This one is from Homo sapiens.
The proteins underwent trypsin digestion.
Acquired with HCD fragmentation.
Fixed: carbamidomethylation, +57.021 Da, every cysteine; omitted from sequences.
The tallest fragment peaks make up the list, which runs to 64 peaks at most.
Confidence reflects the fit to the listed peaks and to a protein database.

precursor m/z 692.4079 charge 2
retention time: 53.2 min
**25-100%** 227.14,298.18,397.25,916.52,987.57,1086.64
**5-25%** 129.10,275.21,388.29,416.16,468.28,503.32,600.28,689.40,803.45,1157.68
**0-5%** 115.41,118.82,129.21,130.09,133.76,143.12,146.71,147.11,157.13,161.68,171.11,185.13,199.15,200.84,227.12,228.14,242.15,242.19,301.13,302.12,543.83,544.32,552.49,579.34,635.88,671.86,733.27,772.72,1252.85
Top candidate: [Acetyl]-ALAVALNWDIKK (99%)
Modifications: acetylation on the N-terminus
Molecular formula: C65H106N16O17
Theoretical neutral mass: 1382.7922 Da
Mass error: +6.5 ppm
Share of listed intensity explained: 92%
Bond coverage: 11 of 11
Organism: Homo sapiens
Observed mass: 1382.801 Da
Stretches of unproven order: none
Ions assigned: 129.10 y1-H2O, 130.09 y1-NH3, 143.12 AV-CO internal, 147.11 y1, 157.13 LA-CO internal, 171.11 AV internal, 185.13 LA internal, 199.15 a2, 227.14 b2, 242.15 AVA internal, 242.19 IK internal, 275.21 y2, 298.18 b3, 301.13 NW internal, 302.12 WD internal, 388.29 y3, 397.25 b4, 416.16 NWD internal, 468.28 b5, 503.32 y4, 543.83 y9 2+, 579.34 y10 2+, 635.88 y11 2+, 689.40 y5, 803.45 y6, 916.52 y7, 987.57 y8, 1086.64 y9, 1157.68 y10